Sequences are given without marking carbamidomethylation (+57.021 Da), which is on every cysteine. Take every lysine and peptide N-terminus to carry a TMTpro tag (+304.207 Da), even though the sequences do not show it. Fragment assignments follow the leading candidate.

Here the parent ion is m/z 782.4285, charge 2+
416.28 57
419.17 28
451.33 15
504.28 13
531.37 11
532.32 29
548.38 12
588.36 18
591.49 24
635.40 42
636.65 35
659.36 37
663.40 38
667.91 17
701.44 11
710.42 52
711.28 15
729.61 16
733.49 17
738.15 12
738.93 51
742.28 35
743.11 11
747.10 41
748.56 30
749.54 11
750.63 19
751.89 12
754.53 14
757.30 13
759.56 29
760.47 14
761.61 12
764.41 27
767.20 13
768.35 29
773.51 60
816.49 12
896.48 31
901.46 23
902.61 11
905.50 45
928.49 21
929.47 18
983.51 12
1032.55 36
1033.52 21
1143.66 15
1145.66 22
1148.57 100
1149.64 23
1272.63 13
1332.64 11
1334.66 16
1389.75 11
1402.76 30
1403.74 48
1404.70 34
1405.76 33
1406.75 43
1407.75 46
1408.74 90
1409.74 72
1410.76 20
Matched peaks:
y4 416.28
y5 531.37
y6 659.36
y8 901.46
y8(2+) 451.33
y9 1032.55
y10 1145.66
b1 419.17
b2 532.32
b3 663.40
b5 905.50
b7 1148.57
b9 1332.64
b10 1389.75
a2 504.28
a3 635.40
a4 748.56
parent-H2O(2+) 773.51
y8 M+1 902.61
b7 M+1 1149.64
Possible identities:
- NIMLEQDIAGR (99%)
Modifications: only the fixed ones
Monoisotopic mass: 1562.8411 Da
Cleavages seen: 8 of 10
Protein match: Dystonin (DST, Q03001)
Position in protein: 4200-4210
Precursor neutral mass: 1562.842 Da

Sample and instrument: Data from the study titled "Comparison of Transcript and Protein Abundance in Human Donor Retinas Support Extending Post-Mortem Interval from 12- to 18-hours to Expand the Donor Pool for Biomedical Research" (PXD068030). Sample origin: Homo sapiens. Recorded for this sample: material: retina (macular punch inferior to fovea); mixed in multiplex: post-mortem interval 12 h and 18 h, 7 donors; fraction: high pH fraction 21% acetonitrile. Protease for the digest: trypsin. Spectra were recorded on Orbitrap Eclipse using CID fragmentation. Expect fragment mass errors of up to 0.5 m/z.